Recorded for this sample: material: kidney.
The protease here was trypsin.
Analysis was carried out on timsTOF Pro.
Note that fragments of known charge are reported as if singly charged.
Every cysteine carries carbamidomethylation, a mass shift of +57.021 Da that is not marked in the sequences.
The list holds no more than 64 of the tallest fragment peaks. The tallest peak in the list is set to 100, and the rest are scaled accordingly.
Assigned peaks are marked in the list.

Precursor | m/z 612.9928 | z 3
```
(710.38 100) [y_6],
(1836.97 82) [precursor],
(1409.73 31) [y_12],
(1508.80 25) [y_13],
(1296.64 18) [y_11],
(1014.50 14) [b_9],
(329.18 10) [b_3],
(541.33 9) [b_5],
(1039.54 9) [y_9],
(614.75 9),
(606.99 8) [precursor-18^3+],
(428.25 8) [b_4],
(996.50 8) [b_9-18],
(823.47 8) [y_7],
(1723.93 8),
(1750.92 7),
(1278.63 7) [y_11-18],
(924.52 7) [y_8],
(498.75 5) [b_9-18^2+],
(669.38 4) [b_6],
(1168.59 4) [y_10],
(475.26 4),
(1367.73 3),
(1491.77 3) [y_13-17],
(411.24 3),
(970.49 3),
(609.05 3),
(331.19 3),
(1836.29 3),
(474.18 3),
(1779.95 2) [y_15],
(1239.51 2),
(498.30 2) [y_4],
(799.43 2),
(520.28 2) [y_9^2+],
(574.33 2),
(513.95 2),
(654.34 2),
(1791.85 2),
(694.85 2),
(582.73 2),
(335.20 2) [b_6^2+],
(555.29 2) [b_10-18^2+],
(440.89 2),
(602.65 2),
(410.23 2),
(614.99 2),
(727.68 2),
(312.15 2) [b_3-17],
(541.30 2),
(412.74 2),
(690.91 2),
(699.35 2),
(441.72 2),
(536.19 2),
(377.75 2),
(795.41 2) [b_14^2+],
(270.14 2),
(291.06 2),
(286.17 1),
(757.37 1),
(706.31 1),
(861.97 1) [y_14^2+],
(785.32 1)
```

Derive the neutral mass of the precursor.
From (m/z − 1.00728) × 3 we get 1835.957 Da.

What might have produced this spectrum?
GGK[+86.0368]VLQEDTLPDLHTK (prob. 0.85)